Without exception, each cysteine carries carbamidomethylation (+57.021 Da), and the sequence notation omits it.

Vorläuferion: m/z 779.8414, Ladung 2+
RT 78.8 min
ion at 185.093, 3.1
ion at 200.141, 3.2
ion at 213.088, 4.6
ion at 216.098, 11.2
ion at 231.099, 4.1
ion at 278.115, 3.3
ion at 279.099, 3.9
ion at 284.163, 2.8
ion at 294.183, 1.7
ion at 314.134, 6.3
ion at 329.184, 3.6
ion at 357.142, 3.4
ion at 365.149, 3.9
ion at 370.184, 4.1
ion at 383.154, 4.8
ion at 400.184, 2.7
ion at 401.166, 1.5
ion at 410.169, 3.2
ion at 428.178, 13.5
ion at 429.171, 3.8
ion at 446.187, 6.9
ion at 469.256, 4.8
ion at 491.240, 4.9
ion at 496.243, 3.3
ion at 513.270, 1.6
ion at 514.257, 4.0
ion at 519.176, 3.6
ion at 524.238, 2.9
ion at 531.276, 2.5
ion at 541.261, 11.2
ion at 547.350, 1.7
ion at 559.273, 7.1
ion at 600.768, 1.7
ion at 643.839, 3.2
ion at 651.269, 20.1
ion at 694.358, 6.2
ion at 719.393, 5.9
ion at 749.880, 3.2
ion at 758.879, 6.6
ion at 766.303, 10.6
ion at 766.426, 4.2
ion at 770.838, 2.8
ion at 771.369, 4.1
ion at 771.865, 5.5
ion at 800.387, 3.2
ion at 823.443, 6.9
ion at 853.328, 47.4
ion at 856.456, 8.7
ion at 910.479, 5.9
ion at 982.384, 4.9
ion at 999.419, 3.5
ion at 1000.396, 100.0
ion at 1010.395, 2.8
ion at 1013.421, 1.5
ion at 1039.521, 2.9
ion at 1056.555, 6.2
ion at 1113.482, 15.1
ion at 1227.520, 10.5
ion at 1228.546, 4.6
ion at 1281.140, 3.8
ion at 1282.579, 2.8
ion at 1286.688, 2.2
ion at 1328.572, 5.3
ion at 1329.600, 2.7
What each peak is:
y4: 491.240
y5: 651.269
y6: 766.303
y7: 853.328
y8: 1000.396
y9: 1113.482
y10: 1227.520
y11: 1328.572
b2: 231.099
b4: 446.187
b5: 559.273
y8-H2O: 982.384
b2-H2O: 213.088
b3-H2O: 314.134
b4-H2O: 428.178
b5-H2O: 541.261
a5: 531.276
int(TN): 216.098
int(TNI): 329.184
ID: ETTNIFSN[Deamidated]CGCVR
ID confidence: near certain, 99%
Modifications: deamidation on N8
Chemical formula: C62H99N19O24S2
Monoisotopic mass: 1557.6552 Da
Bonds covered: 8 of 12
Source protein: Ataxin-10 (ATXN10, Q9UBB4)
Protein's organism: Homo sapiens
Order not fixed by the main ion series: E1-T2, G10-R13

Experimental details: Organism: Homo sapiens. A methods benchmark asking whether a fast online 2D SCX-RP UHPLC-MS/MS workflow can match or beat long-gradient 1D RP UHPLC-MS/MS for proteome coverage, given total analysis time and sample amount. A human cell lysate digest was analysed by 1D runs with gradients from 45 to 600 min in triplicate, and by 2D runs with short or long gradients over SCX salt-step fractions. Sample details: run type: fraction series; material: cell lysate tryptic digest; method: 2D SCX-RP UHPLC-MS/MS, long gradients; fraction: SCX 10 mM salt step. Proteins were subjected to digestion with trypsin. Dissociation method: HCD.